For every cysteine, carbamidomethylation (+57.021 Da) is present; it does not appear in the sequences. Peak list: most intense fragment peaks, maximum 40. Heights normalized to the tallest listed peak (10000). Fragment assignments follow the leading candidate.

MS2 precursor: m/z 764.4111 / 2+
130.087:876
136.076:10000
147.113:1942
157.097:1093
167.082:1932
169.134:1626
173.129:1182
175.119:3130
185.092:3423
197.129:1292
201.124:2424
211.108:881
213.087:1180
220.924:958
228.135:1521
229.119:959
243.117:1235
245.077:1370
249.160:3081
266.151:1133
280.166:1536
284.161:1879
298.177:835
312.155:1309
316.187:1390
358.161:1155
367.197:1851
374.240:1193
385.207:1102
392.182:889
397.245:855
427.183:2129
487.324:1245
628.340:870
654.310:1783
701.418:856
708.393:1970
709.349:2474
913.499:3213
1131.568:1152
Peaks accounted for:
147.11	y1 +K
374.24	y3 +NL
487.32	y4 +L
701.42	y6 +VD
913.50	y8 +PD
1131.57	y10 +SM
197.13	b2 +VP
284.16	b3 +S
397.25	b4 +I
130.09	y1-17
266.15	b3-18
169.13	a2
280.17	PSI-18 internal
298.18	PSI internal
312.16	PDV internal
385.21	PSIS internal
427.18	PDVD internal
654.31	PDVDLN internal
Ranked matches:
* VPSISMPDVDLNLK - secure, 99%
Modifications: none; Share of listed intensity explained: 37%; Backbone bonds with an ion: 8 of 13; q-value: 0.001; Taxon: Equus caballus; Neutral mass: 1526.808 Da

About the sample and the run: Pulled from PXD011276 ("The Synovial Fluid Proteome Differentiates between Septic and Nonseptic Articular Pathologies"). Sample origin: Equus caballus. Sample details: material: synovial fluid; health: healthy; collection: post mortem, abattoir; extract: ProteoMiner low-abundance protein enrichment, on-bead tryptic digest. Proteolysis was carried out with trypsin. The spectra were recorded on Q Exactive.